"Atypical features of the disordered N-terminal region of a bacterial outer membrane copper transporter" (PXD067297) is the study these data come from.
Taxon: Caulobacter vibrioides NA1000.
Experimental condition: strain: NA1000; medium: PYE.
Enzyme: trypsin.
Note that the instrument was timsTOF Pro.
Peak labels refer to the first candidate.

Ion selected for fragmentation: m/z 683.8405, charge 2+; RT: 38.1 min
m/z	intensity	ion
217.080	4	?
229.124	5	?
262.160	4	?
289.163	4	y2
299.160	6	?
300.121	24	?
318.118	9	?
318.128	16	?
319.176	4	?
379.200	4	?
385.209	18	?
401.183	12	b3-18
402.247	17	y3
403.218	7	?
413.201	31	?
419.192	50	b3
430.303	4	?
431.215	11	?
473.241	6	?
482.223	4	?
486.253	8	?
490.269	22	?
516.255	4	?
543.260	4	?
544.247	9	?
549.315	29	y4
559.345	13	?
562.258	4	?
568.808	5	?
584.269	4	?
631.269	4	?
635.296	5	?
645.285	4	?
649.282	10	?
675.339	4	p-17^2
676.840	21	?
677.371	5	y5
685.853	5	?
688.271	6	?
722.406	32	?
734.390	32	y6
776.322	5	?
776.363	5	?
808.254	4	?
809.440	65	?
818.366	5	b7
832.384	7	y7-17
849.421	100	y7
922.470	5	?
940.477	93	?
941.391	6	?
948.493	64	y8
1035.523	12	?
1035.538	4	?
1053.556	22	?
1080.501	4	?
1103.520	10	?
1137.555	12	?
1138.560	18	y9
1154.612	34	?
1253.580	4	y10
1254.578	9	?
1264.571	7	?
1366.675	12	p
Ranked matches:
- IDW(+3.99)VDGQFLNR: 90%
Mods: oxidation to kynurenine on W3
Elemental formula: C61H91N17O19
Precursor mass error: -0.9 ppm
Intensity explained: 37%
Order not fixed by the main ion series: N10-R11